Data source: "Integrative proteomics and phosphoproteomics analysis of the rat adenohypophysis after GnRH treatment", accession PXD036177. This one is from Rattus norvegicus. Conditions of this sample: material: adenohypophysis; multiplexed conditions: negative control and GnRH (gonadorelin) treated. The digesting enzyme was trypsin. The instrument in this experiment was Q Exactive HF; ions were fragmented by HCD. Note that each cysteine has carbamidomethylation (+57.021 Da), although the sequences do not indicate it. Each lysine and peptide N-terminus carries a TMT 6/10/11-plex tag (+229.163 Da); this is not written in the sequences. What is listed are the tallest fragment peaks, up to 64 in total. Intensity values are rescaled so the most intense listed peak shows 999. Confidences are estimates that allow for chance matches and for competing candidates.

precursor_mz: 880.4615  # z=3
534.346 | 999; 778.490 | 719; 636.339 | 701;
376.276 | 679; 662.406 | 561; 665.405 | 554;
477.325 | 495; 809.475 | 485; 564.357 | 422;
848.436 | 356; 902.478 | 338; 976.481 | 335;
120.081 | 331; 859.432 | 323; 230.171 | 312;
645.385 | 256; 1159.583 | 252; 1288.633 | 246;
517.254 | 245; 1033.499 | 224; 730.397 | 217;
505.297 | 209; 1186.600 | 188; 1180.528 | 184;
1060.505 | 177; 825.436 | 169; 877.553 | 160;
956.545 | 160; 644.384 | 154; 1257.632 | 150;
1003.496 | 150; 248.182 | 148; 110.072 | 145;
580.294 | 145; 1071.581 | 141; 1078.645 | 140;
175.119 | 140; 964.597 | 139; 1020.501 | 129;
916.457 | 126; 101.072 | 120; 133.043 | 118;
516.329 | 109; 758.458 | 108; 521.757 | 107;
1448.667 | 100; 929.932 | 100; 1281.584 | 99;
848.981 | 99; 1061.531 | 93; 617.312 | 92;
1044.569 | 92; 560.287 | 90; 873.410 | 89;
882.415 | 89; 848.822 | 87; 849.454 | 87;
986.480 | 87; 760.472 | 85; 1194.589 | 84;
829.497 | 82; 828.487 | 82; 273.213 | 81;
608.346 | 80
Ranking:
1) DGSAGLEGSGVECLNSVLTSTK [0.99]
Mods: only the fixed ones; Elemental formula: C104[13C]8H189N27[15N]2O41S; Monoisotopic mass: 2638.3526 Da; Error: +3.8 ppm; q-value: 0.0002; Stretches of unproven order: D1-A4
Peak identities:
376.276	y1
477.325	y2
564.357	y3
665.405	y4
778.490	y5
877.553	y6
964.597	y7
1078.645	y8
560.287	b4
617.312	b5
730.397	b6
859.432	b7
916.457	b8
1003.496	b9
1060.505	b10
1159.583	b11
1288.633	b12
1448.667	b13
760.472	y5-H2O
133.043	imm(C(cam))
230.171	intact tag